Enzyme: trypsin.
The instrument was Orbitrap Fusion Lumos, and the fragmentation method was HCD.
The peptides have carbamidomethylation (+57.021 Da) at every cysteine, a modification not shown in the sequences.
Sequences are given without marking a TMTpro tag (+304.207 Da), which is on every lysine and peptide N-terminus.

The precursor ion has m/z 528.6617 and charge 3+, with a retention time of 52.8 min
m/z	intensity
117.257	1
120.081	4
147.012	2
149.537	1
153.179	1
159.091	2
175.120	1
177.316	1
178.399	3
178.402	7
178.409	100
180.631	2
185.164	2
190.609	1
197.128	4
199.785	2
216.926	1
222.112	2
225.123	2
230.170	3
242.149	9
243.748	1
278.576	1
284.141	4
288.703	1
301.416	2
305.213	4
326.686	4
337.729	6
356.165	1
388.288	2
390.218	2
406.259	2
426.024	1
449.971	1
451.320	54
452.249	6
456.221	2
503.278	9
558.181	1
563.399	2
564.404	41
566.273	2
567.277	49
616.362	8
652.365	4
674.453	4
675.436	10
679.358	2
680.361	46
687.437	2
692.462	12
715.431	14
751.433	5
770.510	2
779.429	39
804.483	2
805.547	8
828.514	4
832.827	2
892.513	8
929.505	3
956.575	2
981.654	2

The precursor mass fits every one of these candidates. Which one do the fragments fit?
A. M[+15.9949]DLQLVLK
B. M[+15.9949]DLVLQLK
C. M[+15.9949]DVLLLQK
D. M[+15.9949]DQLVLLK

M[+15.9949]DLVLQLK, candidate B. A count of matched b and y ions gives 5 for A, 9 for B, 7 for C and 4 for D.

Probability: 0.99
Matched peaks: 242.149 int LQ; 305.213 tag ion; 451.320 y(1); 452.249 b(1); 503.278 b(2)-CH4SO; 564.404 y(2); 567.277 b(2); 616.362 b(3)-CH4SO; 652.365 a(3); 674.453 y(3)-H2O; 675.436 y(3)-NH3; 680.361 b(3); 692.462 y(3); 715.431 b(4)-CH4SO; 751.433 a(4); 779.429 b(4); 805.547 y(4); 828.514 b(5)-CH4SO; 892.513 b(5); 956.575 b(6)-CH4SO